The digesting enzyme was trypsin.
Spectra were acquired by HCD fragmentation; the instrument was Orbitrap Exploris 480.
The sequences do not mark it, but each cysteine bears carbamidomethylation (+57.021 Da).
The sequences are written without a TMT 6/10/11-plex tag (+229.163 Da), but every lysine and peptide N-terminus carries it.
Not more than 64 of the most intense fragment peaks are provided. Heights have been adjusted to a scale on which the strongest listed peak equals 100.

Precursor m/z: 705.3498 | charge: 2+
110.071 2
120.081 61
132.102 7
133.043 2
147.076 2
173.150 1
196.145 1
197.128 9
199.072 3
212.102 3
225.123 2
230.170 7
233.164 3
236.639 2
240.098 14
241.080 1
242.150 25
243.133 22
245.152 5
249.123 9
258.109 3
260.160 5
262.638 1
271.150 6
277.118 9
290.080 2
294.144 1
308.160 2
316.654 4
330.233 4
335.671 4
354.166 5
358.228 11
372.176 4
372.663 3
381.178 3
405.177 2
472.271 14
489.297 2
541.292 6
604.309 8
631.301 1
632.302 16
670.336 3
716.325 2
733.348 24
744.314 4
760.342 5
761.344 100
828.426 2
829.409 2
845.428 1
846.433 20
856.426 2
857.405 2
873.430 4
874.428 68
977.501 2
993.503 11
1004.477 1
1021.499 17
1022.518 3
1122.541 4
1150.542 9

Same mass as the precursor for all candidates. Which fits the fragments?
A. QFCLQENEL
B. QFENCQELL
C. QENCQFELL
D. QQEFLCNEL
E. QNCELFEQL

E. The b and y ion matches total 2 for A, 2 for B, 3 for C, 2 for D and 9 for E.

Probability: 99%
Peak labels: 120.081 (Imm-F) | 132.102 (y1) | 133.043 (Imm-C(cam)) | 230.170 (intact tag) | 240.098 (int(EQ-H2O)) | 242.150 (y2-H2O) | 243.133 (y2-NH3) | 249.123 (int(FE-CO)) | 258.109 (int(EQ)) | 260.160 (y2) | 277.118 (int(FE)) | 290.080 (int(CE)) | 330.233 (a1) | 358.228 (b1) | 372.176 (y3-NH3) | 405.177 (int(FEQ)) | 472.271 (b2) | 604.309 (a3) | 632.302 (b3) | 733.348 (a4) | 744.314 (b4-NH3) | 761.344 (b4) | 846.433 (a5) | 856.426 (b5-H2O) | 857.405 (b5-NH3) | 874.428 (b5) | 993.503 (a6) | 1004.477 (b6-NH3) | 1021.499 (b6) | 1122.541 (a7) | 1150.542 (b7)